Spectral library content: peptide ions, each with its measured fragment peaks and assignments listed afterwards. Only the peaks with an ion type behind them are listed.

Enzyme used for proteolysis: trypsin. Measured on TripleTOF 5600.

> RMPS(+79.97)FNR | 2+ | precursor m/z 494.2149
112.087:10 immonium R-17
120.082:3 immonium F
157.107:3 y1-18
175.117:7 y1
260.154:12 a2
271.119:6 b2-17
272.134:6 y2-17
288.150:7 b2
436.226:8 y3
445.227:100 precursor-98^2+
454.224:16 b4-98
505.255:3 y4-98
601.281:4 b5-98
602.302:17 y5-98
700.270:3 y5
715.327:7 b6-98
733.344:7 y6-98
ID confidence: 0.99

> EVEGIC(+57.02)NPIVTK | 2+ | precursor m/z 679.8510
201.123:29 a2
211.106:19 b2-18
229.120:29 b2
230.146:10 y2-18
248.160:38 y2
275.080:16 C(+57.02)N internal
340.154:22 b3-18
397.167:13 b4-18
500.274:13 a5
510.248:23 b5-18
528.265:13 b5
557.360:38 y5
565.798:13 y10^2+
671.416:19 y6
831.443:100 y7
899.385:10 b8
1001.539:57 y9
1130.569:19 y10
ID confidence: 0.99

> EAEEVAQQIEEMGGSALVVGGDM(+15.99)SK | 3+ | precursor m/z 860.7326
129.102:8 y1-18
259.095:11 EE internal
381.186:8 y3
441.167:12 b4-18
459.174:9 b4
496.213:12 y4
540.234:9 b5-18
553.229:35 y5
610.245:63 y6
629.280:13 b6
645.323:17 y7-64
709.319:100 y7
757.349:8 b7
808.393:40 y8
854.728:22 precursor-18^3+
885.385:15 b8
921.478:31 y9
992.519:12 y10
998.476:25 b9
1193.578:14 y13
1256.562:18 b11
1641.712:20 b16-18
1772.802:15 b17
1871.885:17 b18
1970.964:11 b19
ID confidence: 0.99